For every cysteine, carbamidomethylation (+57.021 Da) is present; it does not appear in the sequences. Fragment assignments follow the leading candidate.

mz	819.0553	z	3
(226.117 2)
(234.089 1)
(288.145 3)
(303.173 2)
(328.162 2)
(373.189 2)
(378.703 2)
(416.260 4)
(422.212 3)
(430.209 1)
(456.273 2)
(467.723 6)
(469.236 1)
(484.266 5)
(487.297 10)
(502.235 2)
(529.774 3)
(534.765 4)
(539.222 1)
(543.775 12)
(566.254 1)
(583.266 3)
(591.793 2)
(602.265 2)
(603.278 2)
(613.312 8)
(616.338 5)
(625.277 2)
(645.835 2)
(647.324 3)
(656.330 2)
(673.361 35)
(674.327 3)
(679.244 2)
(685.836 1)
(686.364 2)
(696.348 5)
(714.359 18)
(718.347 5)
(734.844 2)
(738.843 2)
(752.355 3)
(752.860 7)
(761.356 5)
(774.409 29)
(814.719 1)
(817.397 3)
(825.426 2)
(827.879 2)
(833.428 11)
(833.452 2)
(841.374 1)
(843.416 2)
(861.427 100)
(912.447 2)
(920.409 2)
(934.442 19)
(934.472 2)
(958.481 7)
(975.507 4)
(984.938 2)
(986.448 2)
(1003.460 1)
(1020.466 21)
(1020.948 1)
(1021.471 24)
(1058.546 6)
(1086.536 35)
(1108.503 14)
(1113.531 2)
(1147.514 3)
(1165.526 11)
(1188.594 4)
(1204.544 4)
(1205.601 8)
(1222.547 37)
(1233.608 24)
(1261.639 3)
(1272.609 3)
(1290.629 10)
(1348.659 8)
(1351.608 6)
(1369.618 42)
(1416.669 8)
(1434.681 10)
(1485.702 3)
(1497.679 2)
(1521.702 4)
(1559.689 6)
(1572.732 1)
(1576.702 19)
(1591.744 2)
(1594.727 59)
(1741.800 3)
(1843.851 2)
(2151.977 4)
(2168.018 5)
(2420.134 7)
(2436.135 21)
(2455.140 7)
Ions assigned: 303.173: y2 +QR | 416.260: y3 +I | 487.297: y4 +A | 616.338: y5 +E | 673.361: y6 +G | 774.409: y7 +T | 934.442: y8 +C | 467.723: y8 2+ | 1021.471: y9 +S | 1108.503: y10 +S | 1165.526: y11 +G | 583.266: y11 2+ | 1222.547: y12 +G | 1369.618: y13 +F | 1497.679: y14 +Q | 1594.727: y15 +P | 1741.800: y16 +F | 986.448: y18 2+ +ET | 2168.018: y20 +PV | 288.145: b2 +MR | 484.266: b4 +PV | 613.312: b5 +E | 714.359: b6 +T | 861.427: b7 +F | 958.481: b8 +P | 1086.536: b9 +Q | 543.775: b9 2+ | 1233.608: b10 +F | 1290.629: b11 +G | 674.327: b12 2+ +G | 1434.681: b13 +S | 1521.702: b14 +S | 761.356: b14 2+ | 841.374: b15 2+ +C | 920.409: b17 2+ +TG | 984.938: b18 2+ +E | 656.330: y6-NH3 | 378.703: y7-H2O 2+ | 1003.460: y9-H2O | 502.235: y9-H2O 2+ | 1147.514: y11-H2O | 1204.544: y12-H2O | 1351.608: y13-H2O | 1576.702: y15-H2O | 696.348: b6-H2O | 843.416: b7-H2O | 422.212: b7-H2O 2+ | 534.765: b9-H2O 2+ | 1272.609: b11-H2O | 1416.669: b13-H2O | 752.355: b14-H2O 2+ | 456.273: a4 | 686.364: a6 | 833.428: a7 | 1058.546: a9 | 2455.140: prec | 226.117: internal PQ | 373.189: internal FPQ | 430.209: internal PQFG
Best candidate: MRPVETFPQFGGSSCTGEAIQR [0.99]
Modifications: only the fixed ones
Chemical formula: C104H163N31O34S2
Calculated mass: 2454.1420 Da
Precursor mass error: +0.8 ppm
Intensity explained: 81%
Bond coverage: 18 of 21
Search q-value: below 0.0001
Neutral mass: 2454.144 Da

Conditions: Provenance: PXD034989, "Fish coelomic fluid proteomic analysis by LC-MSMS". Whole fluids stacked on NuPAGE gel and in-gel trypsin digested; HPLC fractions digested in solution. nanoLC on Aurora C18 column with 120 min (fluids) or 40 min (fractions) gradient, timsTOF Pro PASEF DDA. The protease used was trypsin. Acquisition instrument: timsTOF Pro.